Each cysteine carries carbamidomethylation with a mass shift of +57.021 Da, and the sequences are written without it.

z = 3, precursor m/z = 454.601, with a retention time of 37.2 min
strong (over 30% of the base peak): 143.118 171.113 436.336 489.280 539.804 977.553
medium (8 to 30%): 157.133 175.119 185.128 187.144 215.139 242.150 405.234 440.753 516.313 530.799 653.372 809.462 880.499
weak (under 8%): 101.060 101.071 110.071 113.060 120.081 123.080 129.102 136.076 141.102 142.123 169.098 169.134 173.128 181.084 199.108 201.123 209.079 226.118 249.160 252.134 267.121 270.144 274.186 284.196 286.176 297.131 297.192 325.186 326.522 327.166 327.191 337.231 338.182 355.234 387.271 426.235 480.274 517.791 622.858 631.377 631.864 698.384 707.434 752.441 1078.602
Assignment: VAITPAGVHELVR (almost certain, 99%)
Modified residues: none
Monoisotopic mass: 1360.7827 Da
Explained intensity: 73%
Bonds covered: 12 of 12
Precursor neutral mass: 1360.781 Da
Order taken from the database: none
Explained peaks:
y1 175.119
y2 274.186
y3 387.271
y4 516.313
y5 653.372
y5(2+) 327.191
y6 752.441
y7 809.462
y7(2+) 405.234
y8 880.499
y8(2+) 440.753
y9 977.553
y9(2+) 489.280
y10 1078.602
y10(2+) 539.804
y12(2+) 631.864
b2 171.113
b3 284.196
y9-18(2+) 480.274
y10-18(2+) 530.799
y12-18(2+) 622.858
a2 143.118
int(PA-28) 141.102
int(AI-28) 157.133
int(PA) 169.098
int(AI) 185.128
int(IT-28) 187.144
int(TP) 199.108
int(IT) 215.139
int(PAG) 226.118
int(TPA-18) 252.134
int(TPA) 270.144
int(AIT) 286.176
int(PAGV) 325.186
int(TPAG) 327.166
immonium H 110.071

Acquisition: The peptides come from proteins digested with trypsin. Fragmentation: HCD; instrument: Orbitrap Exploris 480.